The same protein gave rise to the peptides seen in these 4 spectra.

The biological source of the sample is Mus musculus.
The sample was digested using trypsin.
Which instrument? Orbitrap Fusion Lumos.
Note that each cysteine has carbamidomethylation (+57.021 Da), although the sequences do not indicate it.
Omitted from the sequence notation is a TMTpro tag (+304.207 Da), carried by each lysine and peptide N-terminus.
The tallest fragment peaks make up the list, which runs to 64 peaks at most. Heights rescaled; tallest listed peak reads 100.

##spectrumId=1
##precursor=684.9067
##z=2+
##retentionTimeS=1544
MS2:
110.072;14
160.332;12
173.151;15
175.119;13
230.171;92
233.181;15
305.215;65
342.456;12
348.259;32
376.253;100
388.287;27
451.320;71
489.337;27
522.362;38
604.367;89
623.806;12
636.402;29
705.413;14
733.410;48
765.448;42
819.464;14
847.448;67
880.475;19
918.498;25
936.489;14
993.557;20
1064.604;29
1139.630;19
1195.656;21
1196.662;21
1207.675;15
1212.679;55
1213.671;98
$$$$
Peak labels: 376.253: b1 | 604.367: b3 | 451.320: y1 | 847.448: b5 | 305.215: cleaved tag | 733.410: b4 | 765.448: y4 | 522.362: y2 | 348.259: a1 | 636.402: y3 | 489.337: b2 | 918.498: b6 | 993.557: y6 | 880.475: y5 | 705.413: a4
Rank 1: ALDENAK, 99%

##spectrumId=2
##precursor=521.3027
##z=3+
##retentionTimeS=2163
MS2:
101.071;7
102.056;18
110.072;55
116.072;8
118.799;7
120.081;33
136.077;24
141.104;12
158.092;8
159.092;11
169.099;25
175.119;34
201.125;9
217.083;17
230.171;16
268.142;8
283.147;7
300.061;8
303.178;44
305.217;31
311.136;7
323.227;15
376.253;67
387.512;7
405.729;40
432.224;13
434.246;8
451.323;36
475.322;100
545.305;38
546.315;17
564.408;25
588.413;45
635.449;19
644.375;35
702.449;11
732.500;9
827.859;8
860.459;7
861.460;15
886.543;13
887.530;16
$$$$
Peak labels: 475.322: b2 | 376.253: b1 | 588.413: b3 | 303.178: y2 | 545.305: y4 | 644.375: y5 | 175.119: y1 | 305.217: cleaved tag | 102.056: imm(E) | 217.083: int SE | 432.224: y3 | 702.449: b4 | 158.092: y1-NH3 | 101.071: imm(Q) | 860.459: y7
Rank 1: AVLNSEVLEQR, 99%

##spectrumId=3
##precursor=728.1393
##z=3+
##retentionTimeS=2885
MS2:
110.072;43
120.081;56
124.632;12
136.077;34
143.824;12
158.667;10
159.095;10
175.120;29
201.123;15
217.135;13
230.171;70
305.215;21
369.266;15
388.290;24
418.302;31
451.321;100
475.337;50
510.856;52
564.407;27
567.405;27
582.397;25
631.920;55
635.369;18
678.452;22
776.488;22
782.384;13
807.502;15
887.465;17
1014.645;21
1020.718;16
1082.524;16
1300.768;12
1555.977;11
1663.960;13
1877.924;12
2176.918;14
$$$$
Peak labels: 451.321: y1 | 631.920: b6^2+ | 510.856: b4^2+ | 475.337: b3^2+ | 567.405: b5^2+ | 564.407: y2 | 678.452: y3 | 305.215: cleaved tag | 1020.718: b4 | 369.266: b1^2+ | 807.502: y4
Rank 1: KVLAIELENLK, 99%

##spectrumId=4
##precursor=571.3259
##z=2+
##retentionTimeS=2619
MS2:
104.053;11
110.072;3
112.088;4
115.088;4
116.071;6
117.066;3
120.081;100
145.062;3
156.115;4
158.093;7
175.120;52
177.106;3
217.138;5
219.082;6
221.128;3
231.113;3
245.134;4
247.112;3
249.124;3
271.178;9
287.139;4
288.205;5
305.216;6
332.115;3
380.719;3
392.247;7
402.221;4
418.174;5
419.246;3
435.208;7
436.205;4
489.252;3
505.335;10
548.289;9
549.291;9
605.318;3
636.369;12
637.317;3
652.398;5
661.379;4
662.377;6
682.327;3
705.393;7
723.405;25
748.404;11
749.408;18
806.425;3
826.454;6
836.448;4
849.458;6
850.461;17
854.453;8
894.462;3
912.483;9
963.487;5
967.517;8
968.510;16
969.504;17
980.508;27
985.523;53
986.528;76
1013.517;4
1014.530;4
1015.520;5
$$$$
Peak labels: 175.120: y1 | 723.405: b4 | 636.369: b3 | 104.053: imm(M) | 505.335: b2 | 271.178: y2-NH3 | 854.453: b5 | 967.517: b6 | 705.393: b4-H2O | 158.093: y1-NH3 | 392.247: b1 | 826.454: a5 | 305.216: cleaved tag | 288.205: y2 | 836.448: b5-H2O | 402.221: y3-NH3 | 112.088: imm(R-NH3) | 489.252: y4-NH3 | 419.246: y3 | 637.317: y5
Rank 1: SLMSMIR, 99%

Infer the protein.
Shootin-1 (Shtn1, Q8K2Q9).

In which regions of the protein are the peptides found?
KVLAIELENLK (159-169), AVLNSEVLEQR (187-197), ALDENAK (265-271), SLMSMIR (372-378).

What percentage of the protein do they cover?
36 out of 631 residues (6%).